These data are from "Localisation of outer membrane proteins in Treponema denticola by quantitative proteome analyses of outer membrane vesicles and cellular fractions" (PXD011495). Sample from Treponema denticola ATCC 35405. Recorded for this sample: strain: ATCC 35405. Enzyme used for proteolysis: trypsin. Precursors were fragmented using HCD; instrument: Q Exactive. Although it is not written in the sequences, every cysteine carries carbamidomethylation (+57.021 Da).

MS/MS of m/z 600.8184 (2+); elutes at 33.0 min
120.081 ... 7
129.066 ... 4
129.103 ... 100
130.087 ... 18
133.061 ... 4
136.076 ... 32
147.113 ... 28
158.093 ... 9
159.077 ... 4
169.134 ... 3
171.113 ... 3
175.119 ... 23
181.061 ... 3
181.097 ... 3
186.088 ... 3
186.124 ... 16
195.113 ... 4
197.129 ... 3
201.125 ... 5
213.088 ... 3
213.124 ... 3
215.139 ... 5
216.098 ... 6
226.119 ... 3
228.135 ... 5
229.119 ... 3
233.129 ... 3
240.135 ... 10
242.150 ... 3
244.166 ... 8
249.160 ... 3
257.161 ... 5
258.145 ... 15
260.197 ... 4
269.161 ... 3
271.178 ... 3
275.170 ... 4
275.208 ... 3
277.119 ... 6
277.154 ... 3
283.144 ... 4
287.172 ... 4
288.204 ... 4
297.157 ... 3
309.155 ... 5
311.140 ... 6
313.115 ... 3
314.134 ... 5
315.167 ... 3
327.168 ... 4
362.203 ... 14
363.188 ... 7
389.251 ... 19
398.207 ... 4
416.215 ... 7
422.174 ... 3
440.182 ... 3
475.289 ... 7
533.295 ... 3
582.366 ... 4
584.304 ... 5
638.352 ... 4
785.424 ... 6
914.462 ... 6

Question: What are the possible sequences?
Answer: TGKEFYLSQK
Conf.: 0.99
Other contenders: n/a

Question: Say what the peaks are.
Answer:
- 147.113: y1
- 275.170: y2
- 362.203: y3
- 475.289: y4
- 638.352: y5
- 785.424: y6
- 914.462: y7
- 159.077: b2
- 287.172: b3
- 416.215: b4
- 129.103: y1-H2O
- 130.087: y1-NH3
- 257.161: y2-H2O
- 258.145: y2-NH3
- 269.161: b3-H2O
- 398.207: b4-H2O
- 297.157: internal GKE-H2O
- 315.167: internal GKE
- 422.174: internal EFY-H2O
- 440.182: internal EFY
- 120.081: F immonium
- 136.076: Y immonium